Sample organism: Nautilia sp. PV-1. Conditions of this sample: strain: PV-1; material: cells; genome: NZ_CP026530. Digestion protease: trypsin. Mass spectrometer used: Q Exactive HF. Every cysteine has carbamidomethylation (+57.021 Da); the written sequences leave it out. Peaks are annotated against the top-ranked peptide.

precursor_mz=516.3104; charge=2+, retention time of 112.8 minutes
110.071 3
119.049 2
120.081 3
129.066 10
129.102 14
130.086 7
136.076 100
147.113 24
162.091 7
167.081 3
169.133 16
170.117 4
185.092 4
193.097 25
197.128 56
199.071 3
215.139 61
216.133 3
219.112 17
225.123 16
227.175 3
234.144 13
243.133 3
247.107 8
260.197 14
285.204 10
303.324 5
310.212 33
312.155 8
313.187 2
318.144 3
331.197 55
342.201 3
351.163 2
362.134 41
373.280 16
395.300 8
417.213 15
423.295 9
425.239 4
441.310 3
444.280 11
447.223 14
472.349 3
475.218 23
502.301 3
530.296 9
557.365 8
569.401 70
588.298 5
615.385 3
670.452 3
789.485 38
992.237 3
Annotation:
136.076  Y immonium
569.401  y5
215.139  a2
197.128  internal-PV
789.485  y7
310.212  internal-PVI
147.113  y1
169.133  internal-PV-CO
225.123  b2-H2O
373.280  y3
417.213  internal-GYPV
260.197  y2
129.102  y1-H2O
285.204  y5++
423.295  internal-PVIL
130.086  y1-NH3
227.175  internal-IL
318.144  internal-GYP
472.349  y4
243.133  b2
Potential peptides:
* EIGYPVILK [0.99]
Mods: none | Formula: C50H82N10O13 | Theoretical neutral mass: 1030.6063 Da | Mass error: -0.0 ppm | Bond coverage: 6 of 8 | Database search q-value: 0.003 | From protein: Biotin carboxylase (accC, B9L792) | Location: 149-157 | Measured neutral mass: 1030.606 Da | Order not fixed by the main ion series: E1-I2, G3-Y4